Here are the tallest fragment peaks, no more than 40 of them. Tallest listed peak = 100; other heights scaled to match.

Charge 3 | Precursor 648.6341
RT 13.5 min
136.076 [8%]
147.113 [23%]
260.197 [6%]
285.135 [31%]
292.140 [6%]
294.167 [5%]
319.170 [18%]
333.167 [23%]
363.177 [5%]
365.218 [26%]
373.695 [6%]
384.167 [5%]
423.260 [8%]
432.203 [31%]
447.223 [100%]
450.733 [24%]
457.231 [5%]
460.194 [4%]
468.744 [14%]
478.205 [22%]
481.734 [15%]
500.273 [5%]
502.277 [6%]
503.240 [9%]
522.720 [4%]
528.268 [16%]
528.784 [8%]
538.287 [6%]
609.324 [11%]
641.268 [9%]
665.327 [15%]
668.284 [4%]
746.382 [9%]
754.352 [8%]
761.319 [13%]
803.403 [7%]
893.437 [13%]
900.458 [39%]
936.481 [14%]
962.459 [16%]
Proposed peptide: RHYAHIDC(+47.98)PGHADYIK (0.90)
Elemental formula: C84H122N26O26S
Theoretical neutral mass: 1942.8744 Da
Bonds covered: 13 of 15
Measured neutral mass: 1942.880 Da
Stretches of unproven order: R1-H2, I6-D7
Peak annotations:
  136.076 Y immonium
  147.113 y1
  260.197 y2
  292.140 internal PGH
  294.167 b2
  333.167 b5++
  363.177 internal PGHA
  373.695 y6++
  423.260 y3
  447.223 b7++
  450.733 y8++
  457.231 b3
  478.205 internal PGHAD
  500.273 a4
  522.720 b8++
  528.268 b4
  538.287 y4
  609.324 y5
  641.268 internal PGHADY
  665.327 b5
  668.284 b11++
  746.382 y6
  761.319 b13++
  803.403 y7
  893.437 b7
  900.458 y8

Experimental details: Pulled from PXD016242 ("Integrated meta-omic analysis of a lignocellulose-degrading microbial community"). The sample: organism: SEM1b microbial consortium (Ruminiclostridium thermocellum, Coprothermobacter proteolyticus, Methanothermobacter thermautotrophicus and others); material: cells from culture; medium: spruce cellulose medium; time: 38 h. The digest was prepared with trypsin. Fragmentation was carried out by HCD, with Q Exactive as the instrument.